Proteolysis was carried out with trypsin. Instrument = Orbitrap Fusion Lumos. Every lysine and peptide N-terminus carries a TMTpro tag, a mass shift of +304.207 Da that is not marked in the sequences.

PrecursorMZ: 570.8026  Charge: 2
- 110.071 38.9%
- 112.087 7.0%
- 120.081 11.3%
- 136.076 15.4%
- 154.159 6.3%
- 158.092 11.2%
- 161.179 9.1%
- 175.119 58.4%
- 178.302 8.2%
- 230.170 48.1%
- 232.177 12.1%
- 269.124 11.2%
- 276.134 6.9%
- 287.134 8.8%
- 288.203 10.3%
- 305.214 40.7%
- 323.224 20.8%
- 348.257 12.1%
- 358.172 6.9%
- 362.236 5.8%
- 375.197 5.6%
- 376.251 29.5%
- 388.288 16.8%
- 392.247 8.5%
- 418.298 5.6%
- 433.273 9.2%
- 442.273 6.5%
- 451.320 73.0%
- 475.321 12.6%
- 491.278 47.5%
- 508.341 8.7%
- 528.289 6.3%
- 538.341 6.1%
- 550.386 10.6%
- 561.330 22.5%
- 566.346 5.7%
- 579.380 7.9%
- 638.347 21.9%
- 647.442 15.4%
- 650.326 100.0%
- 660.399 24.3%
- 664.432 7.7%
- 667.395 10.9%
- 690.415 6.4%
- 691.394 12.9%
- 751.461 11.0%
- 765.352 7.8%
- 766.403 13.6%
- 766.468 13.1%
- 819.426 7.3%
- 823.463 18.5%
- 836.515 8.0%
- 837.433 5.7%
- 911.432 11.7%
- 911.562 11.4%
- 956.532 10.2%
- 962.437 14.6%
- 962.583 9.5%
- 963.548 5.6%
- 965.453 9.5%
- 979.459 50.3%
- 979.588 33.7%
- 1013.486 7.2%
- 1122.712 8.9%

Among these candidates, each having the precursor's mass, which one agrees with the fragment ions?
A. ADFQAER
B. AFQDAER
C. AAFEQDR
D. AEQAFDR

Which one? A, ADFQAER.

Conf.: high, 99%
Fragment annotation:
- 112.087: Imm-R-17
- 120.081: Imm-F
- 158.092: y1-17
- 175.119: y1
- 287.134: y2-17
- 305.214: cleaved tag
- 348.257: a1
- 358.172: y3-17
- 375.197: y3
- 376.251: b1
- 491.278: b2
- 638.347: b3
- 650.326: y5
- 765.352: y6
- 766.403: b4
- 819.426: b5-18